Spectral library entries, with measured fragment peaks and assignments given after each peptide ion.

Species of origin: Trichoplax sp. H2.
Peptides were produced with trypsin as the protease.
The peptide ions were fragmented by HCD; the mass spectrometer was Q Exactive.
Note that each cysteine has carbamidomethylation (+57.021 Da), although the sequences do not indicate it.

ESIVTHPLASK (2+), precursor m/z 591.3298
- (84.04, 8) imm(E-H2O)
- (84.08, 27) imm(K-NH3)
- (86.10, 100) imm(L/I)
- (96.76, 8)
- (102.06, 12) a1
- (110.07, 23) imm(H)
- (126.05, 3)
- (129.10, 69) y1-H2O
- (130.09, 18) y1-NH3
- (136.08, 16)
- (147.11, 26) y1
- (157.10, 14)
- (171.08, 8)
- (173.13, 9) internal-SI-CO
- (175.12, 7)
- (181.06, 3)
- (181.10, 4)
- (185.09, 3)
- (185.16, 28) internal-IV-CO
- (189.09, 10) a2
- (199.07, 27) b2-H2O
- (201.12, 14) internal-SI
- (213.16, 12) internal-IV
- (214.05, 8)
- (216.13, 3) y2-H2O
- (217.08, 23) b2
- (234.15, 17) y2
- (239.11, 4) internal-TH
- (249.09, 4)
- (258.14, 7)
- (260.20, 22)
- (266.15, 3)
- (282.18, 7) internal-PLA
- (284.16, 6)
- (294.14, 10)
- (305.18, 14) y3
- (312.15, 33) b3-H2O
- (326.69, 8) y6²⁺
- (330.16, 14) b3
- (338.18, 8) internal-VTH
- (377.21, 7) y7²⁺
- (383.23, 3)
- (411.22, 3) b4-H2O
- (426.75, 14) y8²⁺
- (429.23, 3) b4
- (483.29, 8) y9²⁺
- (494.26, 3)
- (497.30, 4) y5-H2O
- (512.27, 4) b5-H2O
- (512.73, 8)
- (515.32, 53) y5
- (560.30, 7)
- (582.33, 14) prec-H2O²⁺
- (634.36, 9) y6-H2O
- (649.33, 6) b6-H2O
- (652.38, 18) y6
- (661.35, 7)
- (753.42, 54) y7
- (776.38, 15)
- (839.35, 2)
- (852.49, 33) y8
- (859.42, 2)
- (930.48, 3)
- (965.57, 3) y9
Assignment confidence: 0.99

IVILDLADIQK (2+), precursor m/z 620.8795
- (86.10, 100) imm(L/I)
- (96.75, 5)
- (96.76, 4)
- (101.07, 8) imm(Q)
- (102.06, 3)
- (103.35, 2)
- (120.08, 14)
- (129.10, 9) y1-H2O
- (130.09, 2) y1-NH3
- (136.08, 15)
- (147.11, 8) y1
- (171.11, 2)
- (173.13, 2)
- (177.87, 2)
- (185.16, 24) a2
- (187.14, 33)
- (199.18, 10) internal-IL-CO
- (213.09, 2)
- (213.16, 27) b2
- (215.14, 13)
- (227.10, 3)
- (227.18, 9) internal-IL
- (242.15, 2) internal-IQ
- (243.13, 3)
- (254.15, 3)
- (298.14, 9)
- (326.24, 3) b3
- (342.20, 2) internal-ILD
- (347.23, 3)
- (397.21, 3)
- (503.28, 2) y4
- (543.31, 5)
- (574.32, 3) y5
- (702.37, 3)
- (706.38, 4)
- (707.37, 2)
- (802.43, 10) y7
- (823.44, 3)
- (823.93, 3)
- (835.42, 3)
- (915.51, 7) y8
- (950.52, 3)
- (1028.60, 9) y9
Assignment confidence: 0.99

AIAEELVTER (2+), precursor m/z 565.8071
- (84.04, 10) imm(E-H2O)
- (84.08, 8)
- (86.10, 100) imm(L/I)
- (87.06, 9)
- (88.04, 11)
- (96.75, 5)
- (101.07, 3)
- (102.06, 7) imm(E)
- (110.07, 6)
- (120.08, 6)
- (129.10, 7)
- (131.12, 10)
- (132.08, 5)
- (136.08, 2)
- (145.06, 2)
- (147.11, 2)
- (155.12, 7)
- (157.13, 67) a2
- (173.09, 6) internal-AE-CO
- (173.13, 9) internal-VT-CO
- (175.12, 22) y1
- (183.11, 9) internal-VT-H2O
- (185.13, 25) b2
- (196.14, 3)
- (197.13, 10)
- (200.14, 27)
- (201.09, 9) internal-AE
- (201.12, 2) internal-VT
- (211.11, 3)
- (214.15, 3)
- (224.14, 2)
- (225.12, 9)
- (226.08, 3)
- (226.12, 3)
- (228.13, 10)
- (234.14, 3)
- (242.15, 16)
- (243.11, 6)
- (256.16, 3) b3
- (288.20, 9)
- (297.12, 9)
- (303.18, 3)
- (315.13, 11)
- (342.17, 2)
- (350.21, 3)
- (354.16, 2)
- (369.18, 5)
- (386.21, 2)
- (396.19, 6)
- (402.25, 8)
- (405.21, 9) y3
- (414.20, 5)
- (504.28, 11) y4
- (517.27, 7)
- (617.36, 11) y5
- (646.32, 2)
- (647.37, 2)
- (654.33, 3)
- (699.41, 57)
- (746.40, 13) y6
- (776.41, 2)
- (875.44, 8) y7
- (889.48, 8)
- (946.48, 26) y8
Assignment confidence: 0.99

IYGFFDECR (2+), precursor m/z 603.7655
- (84.04, 7) imm(E-H2O)
- (84.08, 10)
- (86.10, 100) imm(L/I)
- (96.76, 9)
- (101.07, 5)
- (102.06, 5) imm(E)
- (110.07, 7)
- (120.08, 29) imm(F)
- (129.10, 16)
- (130.09, 5)
- (133.04, 6) imm(C(cam))
- (136.08, 40) imm(Y)
- (143.12, 3)
- (147.08, 3)
- (147.11, 7)
- (157.06, 2)
- (159.08, 2)
- (171.11, 3)
- (171.15, 45)
- (173.13, 3)
- (175.07, 5)
- (175.12, 20) y1
- (183.11, 2)
- (183.15, 3)
- (185.16, 7)
- (199.14, 9)
- (200.14, 2)
- (201.12, 9)
- (211.11, 2)
- (213.09, 7)
- (213.16, 3)
- (228.10, 2)
- (228.13, 15)
- (229.12, 5)
- (249.16, 24) a2
- (261.97, 3)
- (277.15, 7) b2
- (282.11, 5)
- (300.12, 6)
- (334.17, 8) b3
- (335.15, 3) y2
- (341.22, 2)
- (363.19, 2)
- (371.15, 3)
- (375.24, 3)
- (385.26, 9)
- (464.19, 6) y3
- (498.34, 30)
- (510.28, 5)
- (556.32, 5)
- (560.31, 3)
- (575.32, 3)
- (589.28, 8)
- (703.39, 12)
- (726.28, 8) y5
- (738.39, 2)
- (741.46, 2)
- (773.39, 3)
- (773.89, 7)
- (805.89, 2)
- (818.41, 11)
- (930.37, 19) y7
- (1019.54, 3)
- (1093.43, 5) y8
Assignment confidence: 0.99